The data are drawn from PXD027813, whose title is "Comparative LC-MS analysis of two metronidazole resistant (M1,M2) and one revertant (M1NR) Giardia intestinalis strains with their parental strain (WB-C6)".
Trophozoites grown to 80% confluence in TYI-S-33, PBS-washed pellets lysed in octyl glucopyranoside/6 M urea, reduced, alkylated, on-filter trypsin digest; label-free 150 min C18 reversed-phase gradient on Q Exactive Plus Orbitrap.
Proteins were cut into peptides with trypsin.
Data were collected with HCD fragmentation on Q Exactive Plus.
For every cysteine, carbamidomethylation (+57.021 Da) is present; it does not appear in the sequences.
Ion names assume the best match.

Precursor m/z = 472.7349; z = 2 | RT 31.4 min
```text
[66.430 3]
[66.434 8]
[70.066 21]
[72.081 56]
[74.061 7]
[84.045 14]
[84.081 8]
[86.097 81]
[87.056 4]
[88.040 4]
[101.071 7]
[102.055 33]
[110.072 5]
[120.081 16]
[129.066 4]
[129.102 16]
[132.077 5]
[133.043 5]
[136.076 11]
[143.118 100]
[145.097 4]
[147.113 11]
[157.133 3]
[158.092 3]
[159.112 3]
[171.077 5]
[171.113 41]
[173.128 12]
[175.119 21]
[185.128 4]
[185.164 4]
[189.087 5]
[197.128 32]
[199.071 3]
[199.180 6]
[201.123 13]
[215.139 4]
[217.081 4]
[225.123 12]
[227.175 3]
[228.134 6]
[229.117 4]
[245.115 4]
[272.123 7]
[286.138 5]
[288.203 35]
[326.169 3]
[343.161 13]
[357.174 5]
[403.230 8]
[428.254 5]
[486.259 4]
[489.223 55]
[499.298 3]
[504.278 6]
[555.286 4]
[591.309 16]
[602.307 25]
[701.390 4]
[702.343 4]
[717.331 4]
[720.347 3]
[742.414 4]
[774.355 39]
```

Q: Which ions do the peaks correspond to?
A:
y1+ +R 175.119
y4+ +PGC 489.223
y4++ 245.115
y5+ +I 602.307
y6+ +D 717.331
y7+ +G 774.355
b2+ +AV 171.113
b3+ +G 228.134
b4+ +D 343.161
y1-NH3+ 158.092
a2+ 143.118
int. DI-CO 201.123
int. DI 229.117
int. VGD 272.123
int. GDI 286.138
int. DIP 326.169
imm P 70.066
imm V 72.081
imm L/I 86.097
imm D 88.040
imm C(cam) 133.043

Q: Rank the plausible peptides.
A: AVGDIPGCR
P(correct): 0.99

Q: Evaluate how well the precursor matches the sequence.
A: Theoretical m/z = 472.7346, thus error = +0.7 ppm.

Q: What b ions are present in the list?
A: b2, b3 and b4.